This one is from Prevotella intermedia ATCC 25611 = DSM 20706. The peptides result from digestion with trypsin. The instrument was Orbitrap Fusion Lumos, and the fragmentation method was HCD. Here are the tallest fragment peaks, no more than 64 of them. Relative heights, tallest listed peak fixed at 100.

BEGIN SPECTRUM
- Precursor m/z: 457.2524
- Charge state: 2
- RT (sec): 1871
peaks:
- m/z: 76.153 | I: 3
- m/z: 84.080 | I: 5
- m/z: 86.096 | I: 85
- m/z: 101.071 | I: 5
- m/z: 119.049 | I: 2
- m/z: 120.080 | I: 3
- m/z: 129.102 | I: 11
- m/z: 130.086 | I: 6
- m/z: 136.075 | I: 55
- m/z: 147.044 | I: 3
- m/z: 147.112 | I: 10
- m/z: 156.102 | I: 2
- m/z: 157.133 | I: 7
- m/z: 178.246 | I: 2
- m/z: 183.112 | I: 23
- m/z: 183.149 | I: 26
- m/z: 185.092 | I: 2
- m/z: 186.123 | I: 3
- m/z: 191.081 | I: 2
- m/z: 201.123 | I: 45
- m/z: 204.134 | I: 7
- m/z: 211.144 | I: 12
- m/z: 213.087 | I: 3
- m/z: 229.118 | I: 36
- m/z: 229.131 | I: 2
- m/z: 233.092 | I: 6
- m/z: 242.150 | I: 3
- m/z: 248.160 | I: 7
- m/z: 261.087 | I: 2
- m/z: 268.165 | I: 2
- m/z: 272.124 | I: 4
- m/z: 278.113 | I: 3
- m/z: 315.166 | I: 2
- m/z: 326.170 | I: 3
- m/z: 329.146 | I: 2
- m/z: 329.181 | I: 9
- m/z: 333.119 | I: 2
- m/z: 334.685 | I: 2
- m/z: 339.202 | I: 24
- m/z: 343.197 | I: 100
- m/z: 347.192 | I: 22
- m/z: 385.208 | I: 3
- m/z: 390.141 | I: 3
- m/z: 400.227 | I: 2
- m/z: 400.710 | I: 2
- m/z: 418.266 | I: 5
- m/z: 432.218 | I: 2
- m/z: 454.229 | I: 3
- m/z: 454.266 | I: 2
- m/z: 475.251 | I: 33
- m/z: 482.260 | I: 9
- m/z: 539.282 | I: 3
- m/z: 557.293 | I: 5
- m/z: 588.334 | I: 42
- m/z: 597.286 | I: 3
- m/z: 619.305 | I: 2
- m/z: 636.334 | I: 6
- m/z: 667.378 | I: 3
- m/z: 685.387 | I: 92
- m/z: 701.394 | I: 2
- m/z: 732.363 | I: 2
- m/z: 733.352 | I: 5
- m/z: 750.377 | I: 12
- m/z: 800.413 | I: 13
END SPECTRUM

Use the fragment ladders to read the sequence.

A precursor at m/z 457.2524 with charge 2+ means a neutral mass of 912.490 Da.

y ions read from the C-terminal end; the starting point is water plus a proton (19.018):
y1 147.112: +128.094 = K
y2 204.134: +57.022 = G
y3 347.192: +143.058 = E(+14.02)
y4 475.251: +128.059 = Q
y5 588.334: +113.083 = L/I
y6 685.387: +97.053 = P
y7 800.413: +115.026 = D
Remaining mass between the last y ion and MH+: 113.08 = L/I

Stepping through the b ions from the N-terminus, beginning from a proton (1.007):
b2 229.118: +228.111 = a gap that could be D + L/I, or E + V, or M + P
b3 326.170: +97.052 = P

The peptide that matches is IDPLQE[Methyl]GK, with a calculated mass of 912.492 Da. The steps do not tell L from I, so the letters chosen there are not shown by the ladders.

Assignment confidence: 0.90
Explained peaks: y6 2+ 343.20; y6 685.39; imm. L/I 86.10; a2 201.12; y5 588.33; b2 229.12; y4 475.25; internal-PL-CO 183.15; internal-PLQ 339.20; y3 347.19; y7 800.41; internal-PL 211.14; y1-H2O 129.10; y1 147.11; internal-PLQE[Methyl] 482.26; y3-H2O 329.18; y2 204.13; y1-NH3 130.09; imm. K-NH3 84.08; imm. Q 101.07; internal-QE[Methyl] 272.12; y6-H2O 667.38; internal-LQ 242.15; internal-DPLQ 454.23; internal-DP 213.09; internal-PLQE[Methyl]G 539.28; b3 326.17; y2-H2O 186.12; internal-LQE[Methyl] 385.21; internal-DP-CO 185.09; y7 2+ 400.71; y6-NH3 2+ 334.69; internal-QE[Methyl]G 329.15